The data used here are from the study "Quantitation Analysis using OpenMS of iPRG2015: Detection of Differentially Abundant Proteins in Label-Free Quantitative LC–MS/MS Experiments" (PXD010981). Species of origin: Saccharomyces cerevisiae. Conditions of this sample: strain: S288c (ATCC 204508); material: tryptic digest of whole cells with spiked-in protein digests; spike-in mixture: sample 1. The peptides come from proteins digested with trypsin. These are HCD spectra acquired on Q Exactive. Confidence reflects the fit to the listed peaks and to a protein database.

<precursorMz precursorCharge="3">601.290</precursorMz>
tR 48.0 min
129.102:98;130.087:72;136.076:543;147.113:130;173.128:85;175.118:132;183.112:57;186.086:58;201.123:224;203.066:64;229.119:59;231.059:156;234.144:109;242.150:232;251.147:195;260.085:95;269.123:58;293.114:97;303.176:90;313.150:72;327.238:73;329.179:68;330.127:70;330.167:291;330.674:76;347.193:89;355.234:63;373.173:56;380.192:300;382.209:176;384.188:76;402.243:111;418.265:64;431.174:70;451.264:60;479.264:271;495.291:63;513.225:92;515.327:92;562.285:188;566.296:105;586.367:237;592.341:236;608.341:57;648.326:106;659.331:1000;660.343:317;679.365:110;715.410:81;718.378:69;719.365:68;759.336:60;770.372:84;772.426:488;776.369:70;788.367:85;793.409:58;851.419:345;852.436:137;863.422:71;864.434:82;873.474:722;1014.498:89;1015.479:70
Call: LHEVISGDYEPSQAEK 0.99
Modifications: none; Elemental formula: C78H120N20O29; Calculated mass: 1800.8530 Da; Matched intensity: 54%; Bonds covered: 11 of 15; Protein: DNA-binding protein RAP1 (RAP1, P11938); Protein positions: 720-735; Taxon: Saccharomyces cerevisiae; Precursor neutral mass: 1800.848 Da; Order not fixed by the main ion series: L1-H2, G7-D8, S12-Q13, A14-E15
Explained peaks: 129.10: y1-H2O, 130.09: y1-NH3, 136.08: imm Y, 147.11: y1, 173.13: internal-IS-CO, 183.11: internal-IS-H2O, 201.12: internal-IS, 229.12: internal-EV, 251.15: b2, 260.09: internal-SGD, 293.11: internal-YE, 313.15: internal-PSQ, 329.18: y3-H2O, 330.17: y6++, 347.19: y3, 380.19: b3, 384.19: internal-PSQA, 451.26: a4, 479.26: b4, 513.23: internal-PSQAE, 562.29: y5, 592.34: b5, 659.33: y6, 679.37: b6, 718.38: b7-H2O, 770.37: y7-H2O, 776.37: y14++, 788.37: y7, 851.42: b8, 1014.50: b9